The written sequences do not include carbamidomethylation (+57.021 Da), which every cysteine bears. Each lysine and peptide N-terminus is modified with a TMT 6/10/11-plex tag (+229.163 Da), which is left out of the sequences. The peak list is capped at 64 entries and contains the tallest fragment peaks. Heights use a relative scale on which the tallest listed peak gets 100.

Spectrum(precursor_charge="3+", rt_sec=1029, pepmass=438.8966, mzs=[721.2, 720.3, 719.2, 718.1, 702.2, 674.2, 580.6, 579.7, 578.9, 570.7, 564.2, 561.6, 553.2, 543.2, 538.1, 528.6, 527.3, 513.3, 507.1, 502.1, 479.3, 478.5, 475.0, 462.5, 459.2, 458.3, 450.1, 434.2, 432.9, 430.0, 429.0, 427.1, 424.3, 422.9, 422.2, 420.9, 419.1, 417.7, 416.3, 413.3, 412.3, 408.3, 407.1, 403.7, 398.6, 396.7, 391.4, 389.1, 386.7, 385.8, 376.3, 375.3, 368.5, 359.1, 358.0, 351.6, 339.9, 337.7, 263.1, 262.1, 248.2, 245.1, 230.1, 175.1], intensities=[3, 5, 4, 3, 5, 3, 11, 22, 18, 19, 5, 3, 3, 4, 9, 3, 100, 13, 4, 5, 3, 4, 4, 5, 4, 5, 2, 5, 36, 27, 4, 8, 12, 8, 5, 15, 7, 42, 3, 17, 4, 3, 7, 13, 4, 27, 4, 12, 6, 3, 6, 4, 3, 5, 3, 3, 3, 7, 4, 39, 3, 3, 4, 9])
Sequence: GYGGGRFESR (0.99)
Error: +0.0 ppm
Matched intensity: 38%
Organism: Mus musculus
Precursor neutral mass: 1313.668 Da
Identified fragments: y1 (175.1) | y2 (262.1) | y4 (538.1) | b4 (564.2) | b6^2 (389.1) | b8^2 (527.3) | b9^2 (570.7) | y8-H2O^2 (424.3) | precursor-H2O^3 (432.9)

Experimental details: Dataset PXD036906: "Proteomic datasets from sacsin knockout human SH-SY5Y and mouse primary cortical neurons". Organism(s): Mus musculus. The protease used was trypsin. Ion dissociation was performed by CID. MS2 resolution: low (0.5 m/z tolerance).